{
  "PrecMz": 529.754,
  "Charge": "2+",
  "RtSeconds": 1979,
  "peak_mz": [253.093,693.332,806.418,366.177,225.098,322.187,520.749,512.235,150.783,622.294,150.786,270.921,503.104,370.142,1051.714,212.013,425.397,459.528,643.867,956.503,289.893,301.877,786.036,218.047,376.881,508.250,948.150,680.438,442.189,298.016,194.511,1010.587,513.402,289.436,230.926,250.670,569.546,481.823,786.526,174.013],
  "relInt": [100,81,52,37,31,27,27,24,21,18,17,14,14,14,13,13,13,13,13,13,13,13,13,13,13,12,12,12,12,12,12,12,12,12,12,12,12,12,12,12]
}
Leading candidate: DHLANGEFR
How sure: 99%
Share of listed intensity explained: 48%
From protein: GUN4-like domain-containing protein (CHLRE_05g246800v5, A8I5N5)
Species: Chlamydomonas reinhardtii
Observed mass: 1057.493 Da
Order not fixed by the main ion series: D1-H2, G6-E7, F8-R9
Interpreted peaks: a2 (225.098) | b2 (253.093) | y2 (322.187) | b3 (366.177) | y4 (508.250) | parent-H2O²⁺ (520.749) | y5 (622.294) | y6 (693.332) | y7 (806.418)

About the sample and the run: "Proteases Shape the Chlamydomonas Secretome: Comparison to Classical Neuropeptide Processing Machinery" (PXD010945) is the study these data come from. Sample organism: Chlamydomonas reinhardtii. Conditions of this sample: material: soluble secretome of mating gametes; extract: SDS-PAGE gel slice, tryptic digest. The digestion used trypsin. Instrument of acquisition: Orbitrap Fusion.